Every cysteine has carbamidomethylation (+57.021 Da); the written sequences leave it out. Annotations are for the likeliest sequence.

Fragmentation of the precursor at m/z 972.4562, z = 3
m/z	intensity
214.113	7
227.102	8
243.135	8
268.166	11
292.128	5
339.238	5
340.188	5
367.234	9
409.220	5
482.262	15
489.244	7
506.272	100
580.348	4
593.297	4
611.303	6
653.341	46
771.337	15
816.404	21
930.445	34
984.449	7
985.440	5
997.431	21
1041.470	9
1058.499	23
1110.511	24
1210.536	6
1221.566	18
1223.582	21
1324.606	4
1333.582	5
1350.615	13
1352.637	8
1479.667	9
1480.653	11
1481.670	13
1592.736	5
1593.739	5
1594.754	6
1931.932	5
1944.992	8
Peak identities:
409.220	y3 +SFR
506.272	y4 +P
653.341	y5 +F
816.404	y6 +Y
930.445	y7 +N
1058.499	y8 +Q
1221.566	y9 +Y
1350.615	y10 +E
1479.667	y11 +E
1592.736	y12 +L
1931.932	y15 +PEI
580.348	b6
984.449	b9 +DEC
1210.536	b11 +PE
489.244	y4-17
1041.470	y8-17
1333.582	y10-17
227.102	PE internal
243.135	EI internal
268.166	PGI internal
292.128	YQ internal
340.188	PEI internal
367.234	VPGI internal
482.262	PGIVD internal
611.303	PGIVDE internal
1593.739	y12 13C
1594.754	y12 13C2
Plausible peptides:
1. NVPGIVDECPEILEEYQNYFPSFR, 0.99
Modified residues: only the fixed ones; Elemental formula: C132H191N31O42S; Monoisotopic mass: 2914.3484 Da; Error: -0.5 ppm; Intensity explained: 73%; Protein match: Uncharacterized protein (SMACR_00933, A0A8S8ZTJ6); Location: 206-229

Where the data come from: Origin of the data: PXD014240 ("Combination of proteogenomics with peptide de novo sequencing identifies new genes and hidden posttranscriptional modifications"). This sample is of Sordaria macrospora origin. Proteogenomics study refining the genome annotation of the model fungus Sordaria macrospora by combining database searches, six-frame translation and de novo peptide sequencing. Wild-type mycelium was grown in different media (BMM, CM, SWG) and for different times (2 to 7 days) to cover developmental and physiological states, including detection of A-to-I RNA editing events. Conditions of this sample: strain: R19027 (wild type); genotype: wild type; genome: PRJNA391581; material: mycelium; time: 7 days; medium: BMM liquid medium; method: trypsin digestion, pH 8. Protease: trypsin.